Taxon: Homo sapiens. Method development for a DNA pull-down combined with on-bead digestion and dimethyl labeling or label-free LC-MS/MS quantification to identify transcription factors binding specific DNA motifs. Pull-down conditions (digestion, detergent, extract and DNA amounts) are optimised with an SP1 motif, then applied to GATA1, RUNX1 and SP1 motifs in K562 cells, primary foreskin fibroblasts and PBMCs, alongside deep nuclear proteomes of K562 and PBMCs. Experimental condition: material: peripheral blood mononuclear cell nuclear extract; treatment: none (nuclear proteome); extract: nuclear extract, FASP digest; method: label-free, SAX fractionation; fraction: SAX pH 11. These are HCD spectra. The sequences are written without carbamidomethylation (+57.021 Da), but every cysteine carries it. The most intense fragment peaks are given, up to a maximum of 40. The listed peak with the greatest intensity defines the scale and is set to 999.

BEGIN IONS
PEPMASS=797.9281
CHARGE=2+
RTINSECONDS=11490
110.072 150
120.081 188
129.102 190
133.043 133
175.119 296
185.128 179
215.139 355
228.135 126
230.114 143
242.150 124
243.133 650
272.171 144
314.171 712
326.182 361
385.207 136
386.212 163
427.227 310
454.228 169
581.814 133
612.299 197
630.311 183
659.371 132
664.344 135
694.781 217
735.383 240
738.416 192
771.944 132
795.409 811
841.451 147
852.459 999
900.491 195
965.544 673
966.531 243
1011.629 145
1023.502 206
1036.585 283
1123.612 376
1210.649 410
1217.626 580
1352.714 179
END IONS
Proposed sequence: LEAASSALGGPTLTHAV - almost certain
Mods: none; Precursor mass error: +3.4 ppm; Backbone bonds with an ion: 10 of 16; Neutral mass: 1593.842 Da; Order not shown by the fragments: L1-E2, P11-L13, H15-V17
Assignments:
- 110.072: imm. H
- 185.128: AL internal
- 215.139: a2+
- 228.135: LGG internal
- 230.114: AAS internal
- 242.150: ALG internal
- 243.133: b2+
- 314.171: b3+
- 326.182: y3+
- 385.207: b4+
- 427.227: y4+
- 454.228: b5-H2O+
- 612.299: b7-H2O+
- 630.311: b7+
- 738.416: y7+
- 852.459: y9+
- 965.544: y10+
- 1036.585: y11+
- 1123.612: y12+
- 1210.649: y13+
- 1352.714: y15+